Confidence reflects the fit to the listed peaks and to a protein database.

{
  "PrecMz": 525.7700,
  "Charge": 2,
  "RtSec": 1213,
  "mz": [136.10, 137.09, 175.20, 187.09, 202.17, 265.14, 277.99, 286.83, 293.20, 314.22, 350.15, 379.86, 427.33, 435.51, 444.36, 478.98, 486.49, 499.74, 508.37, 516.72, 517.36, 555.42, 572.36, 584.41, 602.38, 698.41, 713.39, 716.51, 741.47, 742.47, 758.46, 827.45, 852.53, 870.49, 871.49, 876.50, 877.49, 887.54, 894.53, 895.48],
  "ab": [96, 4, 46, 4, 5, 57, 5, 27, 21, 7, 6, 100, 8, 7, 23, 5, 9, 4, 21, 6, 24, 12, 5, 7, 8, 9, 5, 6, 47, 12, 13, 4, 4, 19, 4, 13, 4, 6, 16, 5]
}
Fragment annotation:
* 175.20 = y1
* 265.14 = a2
* 286.83 = y4++
* 293.20 = b2
* 314.22 = y2-NH3
* 350.15 = b3
* 379.86 = y6++
* 427.33 = y3-NH3
* 444.36 = y3
* 555.42 = y4-NH3
* 572.36 = y4
* 741.47 = y6-NH3
* 742.47 = y6-NH3 M+1
* 758.46 = y6
* 870.49 = y7-NH3
* 871.49 = y7-NH3 M+1
* 876.50 = b7
* 877.49 = b7 M+1
* 887.54 = y7
Interpretation: YEGEQIRR - 99%
Mods: none
Molecular formula: C44H71N15O15
Calculated mass: 1049.5254 Da
Share of listed intensity explained: 63%
Bond coverage: 6 of 7
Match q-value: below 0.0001
Protein match: Large ribosomal subunit protein uL6 (rplF, A0QSG4)
Taxon: Mycolicibacterium smegmatis
Neutral mass: 1049.525 Da

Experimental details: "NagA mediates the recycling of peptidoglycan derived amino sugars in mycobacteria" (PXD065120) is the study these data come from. The sample originates from Mycolicibacterium smegmatis. The sample: material: whole cells; medium: Middlebrook 7H9; time: mid-exponential phase (OD600 0.8); genotype: wild type. Enzymatic digestion was performed using trypsin. The peptides were measured on Orbitrap Fusion. The fragment scans are low resolution (about ±0.5 m/z).